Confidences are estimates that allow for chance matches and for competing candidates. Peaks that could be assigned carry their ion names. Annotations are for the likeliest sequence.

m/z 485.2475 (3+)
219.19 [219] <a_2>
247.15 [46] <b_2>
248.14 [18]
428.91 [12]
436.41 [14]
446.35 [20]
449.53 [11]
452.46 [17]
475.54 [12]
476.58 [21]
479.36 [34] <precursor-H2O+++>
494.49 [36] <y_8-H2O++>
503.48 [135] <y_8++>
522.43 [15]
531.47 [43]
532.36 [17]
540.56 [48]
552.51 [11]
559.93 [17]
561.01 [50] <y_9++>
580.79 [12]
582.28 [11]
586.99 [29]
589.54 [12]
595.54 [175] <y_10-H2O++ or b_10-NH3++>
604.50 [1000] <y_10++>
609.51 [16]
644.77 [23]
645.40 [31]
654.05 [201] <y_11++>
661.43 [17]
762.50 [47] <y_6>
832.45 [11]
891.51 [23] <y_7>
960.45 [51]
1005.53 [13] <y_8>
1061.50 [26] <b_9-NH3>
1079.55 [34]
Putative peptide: FVSDNETERKTK (very strong, 99%)
Explained intensity: 79% | Backbone bonds with an ion: 6 of 11 | From protein: M-AAA protease-interacting protein 1, mitochondrial (MAIP1, A0A6J0TRR2) | Position in protein: 212-223 | Observed mass: 1452.721 Da

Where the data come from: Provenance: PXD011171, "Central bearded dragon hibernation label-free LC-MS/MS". The sample was sourced from Pogona vitticeps. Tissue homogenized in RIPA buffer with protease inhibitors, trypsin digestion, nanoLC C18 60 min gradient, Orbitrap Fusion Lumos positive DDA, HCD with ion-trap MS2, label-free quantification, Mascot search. The enzyme used for digestion was trypsin. Mass spectrometer: Orbitrap Fusion Lumos. Fragments were measured at unit resolution, so match them within 0.5 m/z.